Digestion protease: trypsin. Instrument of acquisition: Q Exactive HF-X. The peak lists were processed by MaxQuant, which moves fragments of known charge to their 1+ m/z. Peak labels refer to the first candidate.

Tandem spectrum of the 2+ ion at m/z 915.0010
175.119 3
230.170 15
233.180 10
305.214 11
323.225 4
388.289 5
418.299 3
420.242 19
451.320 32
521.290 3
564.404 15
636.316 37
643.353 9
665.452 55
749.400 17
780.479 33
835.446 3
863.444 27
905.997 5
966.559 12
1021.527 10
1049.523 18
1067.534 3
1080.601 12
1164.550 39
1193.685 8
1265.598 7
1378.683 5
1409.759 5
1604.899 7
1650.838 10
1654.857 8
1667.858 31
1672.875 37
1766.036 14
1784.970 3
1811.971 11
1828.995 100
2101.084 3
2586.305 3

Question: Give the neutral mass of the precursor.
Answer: 1827.987 Da, obtained as 2 × (m/z − 1.00728).

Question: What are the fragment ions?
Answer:
305.214 intact tag
420.242 b1
451.320 y1
521.290 b2
564.404 y2
636.316 b3
665.452 y3
749.400 b4
780.479 y4
835.446 a5
863.444 b5
905.997 prec-18^2
966.559 y5
1021.527 a6
1049.523 b6
1080.601 y6
1164.550 b7
1193.685 y7
1265.598 b8
1378.683 b9
1409.759 y9
1828.995 prec

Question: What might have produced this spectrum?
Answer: (+304.21)-DTDINWN(+0.98)TLK(+304.21) (0.99)

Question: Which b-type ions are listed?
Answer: b1, b2, b3, b4, b5, b6, b7, b8 and b9.

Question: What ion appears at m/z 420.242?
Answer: The peak at m/z 420.242 is the ion b1, which here means the first residue (D), charge 1+.